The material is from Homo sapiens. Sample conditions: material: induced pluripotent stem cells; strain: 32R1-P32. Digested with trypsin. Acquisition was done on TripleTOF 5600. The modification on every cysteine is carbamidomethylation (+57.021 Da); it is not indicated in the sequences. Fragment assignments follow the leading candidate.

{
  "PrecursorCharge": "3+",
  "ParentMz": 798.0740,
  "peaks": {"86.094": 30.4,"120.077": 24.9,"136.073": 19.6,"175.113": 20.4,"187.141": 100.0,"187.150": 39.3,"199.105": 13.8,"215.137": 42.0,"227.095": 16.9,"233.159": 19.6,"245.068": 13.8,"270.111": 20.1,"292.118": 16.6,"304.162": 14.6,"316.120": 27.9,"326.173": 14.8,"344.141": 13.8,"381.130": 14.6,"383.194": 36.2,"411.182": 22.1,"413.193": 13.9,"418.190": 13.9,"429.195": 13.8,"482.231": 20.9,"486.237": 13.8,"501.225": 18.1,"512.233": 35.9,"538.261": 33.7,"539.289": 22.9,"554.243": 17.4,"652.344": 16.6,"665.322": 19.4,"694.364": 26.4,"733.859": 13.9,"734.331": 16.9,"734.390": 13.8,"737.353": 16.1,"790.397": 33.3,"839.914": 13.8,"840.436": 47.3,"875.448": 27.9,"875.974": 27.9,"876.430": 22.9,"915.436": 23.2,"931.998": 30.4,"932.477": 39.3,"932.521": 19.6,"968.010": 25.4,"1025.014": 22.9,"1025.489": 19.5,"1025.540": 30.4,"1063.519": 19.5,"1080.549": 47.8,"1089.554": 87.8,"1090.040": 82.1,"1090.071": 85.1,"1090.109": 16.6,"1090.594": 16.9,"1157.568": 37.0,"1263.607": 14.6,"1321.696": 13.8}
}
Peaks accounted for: a2 at 187.141 | y20^2 at 1089.554 | y20-H2O^2 at 1080.549 | b2 at 215.137 | b5-H2O at 512.233 | y14^2 at 790.397 | immonium L/I at 86.094 | y17^2 at 931.998 | y16^2 at 875.448 | y5 at 694.364 | y19^2 at 1025.014 | b3-H2O at 326.173 | y2 at 304.162 | y13^2 at 733.859 | internal IEDA at 429.195 | y15^2 at 839.914
Best candidate: TIEDAIAVLSVAEEAADRHPER (90%)
Modified residues: none; Molecular formula: C101H166N30O37; Theoretical neutral mass: 2391.2030 Da; Intensity explained: 34%; From protein: Coiled-coil domain-containing protein 124 (CCDC124, Q96CT7); Position in protein: 146-167; Observed mass: 2391.200 Da; Stretches of unproven order: T1-I2, D4-A5, S10-D17, R18-P20, E21-R22